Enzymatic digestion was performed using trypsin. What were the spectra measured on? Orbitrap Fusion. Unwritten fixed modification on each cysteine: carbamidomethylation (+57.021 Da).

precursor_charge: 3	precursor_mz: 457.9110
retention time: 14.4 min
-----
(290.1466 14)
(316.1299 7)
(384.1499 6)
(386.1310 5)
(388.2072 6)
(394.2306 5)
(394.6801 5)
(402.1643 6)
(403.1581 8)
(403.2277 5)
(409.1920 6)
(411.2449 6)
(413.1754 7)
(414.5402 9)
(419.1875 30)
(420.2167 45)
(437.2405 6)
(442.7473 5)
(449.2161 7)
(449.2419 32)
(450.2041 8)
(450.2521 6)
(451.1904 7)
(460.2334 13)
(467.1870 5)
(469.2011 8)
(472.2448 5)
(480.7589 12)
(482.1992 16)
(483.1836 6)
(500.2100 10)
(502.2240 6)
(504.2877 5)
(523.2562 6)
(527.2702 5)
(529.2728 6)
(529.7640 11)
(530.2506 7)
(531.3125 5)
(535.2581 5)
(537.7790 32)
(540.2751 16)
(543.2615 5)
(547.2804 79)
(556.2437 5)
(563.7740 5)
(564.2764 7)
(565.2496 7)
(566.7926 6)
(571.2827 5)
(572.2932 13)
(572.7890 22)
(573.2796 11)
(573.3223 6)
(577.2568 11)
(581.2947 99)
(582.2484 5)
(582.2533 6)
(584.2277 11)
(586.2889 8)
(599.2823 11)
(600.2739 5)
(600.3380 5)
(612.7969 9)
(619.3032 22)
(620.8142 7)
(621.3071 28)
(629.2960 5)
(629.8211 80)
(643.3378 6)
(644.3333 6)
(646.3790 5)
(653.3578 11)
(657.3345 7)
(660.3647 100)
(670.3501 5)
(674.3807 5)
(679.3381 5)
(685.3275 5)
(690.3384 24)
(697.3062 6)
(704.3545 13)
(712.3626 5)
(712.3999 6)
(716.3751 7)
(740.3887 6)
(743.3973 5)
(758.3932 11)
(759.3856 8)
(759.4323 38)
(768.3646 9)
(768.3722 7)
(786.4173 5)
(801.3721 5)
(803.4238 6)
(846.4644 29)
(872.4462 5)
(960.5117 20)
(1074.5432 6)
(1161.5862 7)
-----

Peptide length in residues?
A total of 12 residues.

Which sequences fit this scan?
#1 IPSNNSVIKEDR - high

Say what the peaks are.
| m/z | ion |
|---|---|
| 290.1466 | y2 +DR |
| 419.1875 | y3 +E |
| 547.2804 | y4 +K |
| 660.3647 | y5 +I |
| 759.4323 | y6 +V |
| 846.4644 | y7 +S |
| 960.5117 | y8 +N |
| 480.7589 | y8^2 |
| 1074.5432 | y9 +N |
| 537.7790 | y9^2 |
| 1161.5862 | y10 +S |
| 581.2947 | y10^2 |
| 629.8211 | y11^2 +P |
| 420.2167 | y11^3 |
| 712.3626 | b7 |
| 402.1643 | y3-17 |
| 529.2728 | y4-18 |
| 530.2506 | y4-17 |
| 643.3378 | y5-17 |
| 472.2448 | y8-17^2 |
| 572.2932 | y10-18^2 |
| 572.7890 | y10-17^2 |
| 620.8142 | y11-18^2 |
| 621.3071 | y11-17^2 |
| 403.1581 | internal SNNS |
| 413.1754 | internal PSNN |
| 500.2100 | internal PSNNS |